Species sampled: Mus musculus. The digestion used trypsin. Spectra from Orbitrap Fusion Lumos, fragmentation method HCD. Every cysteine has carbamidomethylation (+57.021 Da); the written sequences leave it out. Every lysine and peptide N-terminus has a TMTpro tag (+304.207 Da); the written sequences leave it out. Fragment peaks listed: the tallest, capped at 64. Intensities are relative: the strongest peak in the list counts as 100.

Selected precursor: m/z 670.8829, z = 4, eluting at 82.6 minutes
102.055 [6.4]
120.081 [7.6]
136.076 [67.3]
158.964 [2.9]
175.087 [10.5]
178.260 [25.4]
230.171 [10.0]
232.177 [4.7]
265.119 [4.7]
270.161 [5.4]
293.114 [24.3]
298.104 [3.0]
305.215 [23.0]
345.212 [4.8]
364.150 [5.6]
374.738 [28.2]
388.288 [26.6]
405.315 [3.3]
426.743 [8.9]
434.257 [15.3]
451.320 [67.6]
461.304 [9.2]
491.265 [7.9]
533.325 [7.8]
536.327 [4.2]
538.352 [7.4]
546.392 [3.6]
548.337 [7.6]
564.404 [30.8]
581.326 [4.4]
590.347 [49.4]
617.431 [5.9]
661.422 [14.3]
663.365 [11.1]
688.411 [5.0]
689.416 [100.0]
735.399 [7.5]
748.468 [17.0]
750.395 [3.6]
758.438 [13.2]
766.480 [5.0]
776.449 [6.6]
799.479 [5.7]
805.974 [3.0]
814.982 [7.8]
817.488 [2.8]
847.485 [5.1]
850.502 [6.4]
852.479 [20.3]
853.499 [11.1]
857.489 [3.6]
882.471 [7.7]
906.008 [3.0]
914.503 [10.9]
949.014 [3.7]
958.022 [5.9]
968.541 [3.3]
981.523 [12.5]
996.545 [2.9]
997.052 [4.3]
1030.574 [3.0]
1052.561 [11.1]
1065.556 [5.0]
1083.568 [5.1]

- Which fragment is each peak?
  451.320 y1
564.404 y2
766.480 y3
968.541 y5
1083.568 y6
758.438 y7^2
814.982 y8^2
850.502 y9^2
996.545 y11^2
434.257 b1
533.325 b2
590.347 b3
689.416 b4
852.479 b5
981.523 b6
1052.561 b7
799.479 b9^2
914.503 b11^2
958.022 b12^2
546.392 y2-18
748.468 y3-18
1065.556 y6-18
805.974 y8-18^2
906.008 y10-18^2
949.014 b12-18^2
661.422 a4
265.119 int(YE-28)
293.114 int(YE)
364.150 int(YEA)
548.337 int(KD)
617.431 int(ALK)
663.365 int(KDD)
750.395 int(KDDS)
776.449 int(LKDD)
102.055 Imm-E
136.076 Imm-Y
305.215 intact tag
997.052 y11^2 13C

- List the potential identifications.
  {"EVGVYEALKDDSW[Oxidation]LK": 0.90}

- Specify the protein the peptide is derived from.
  Malate dehydrogenase, cytoplasmic (Mdh1, P14152), residues 206 to 220.

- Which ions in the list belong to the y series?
  y1, y2, y3, y5, y6, y7, y8, y9 and y11.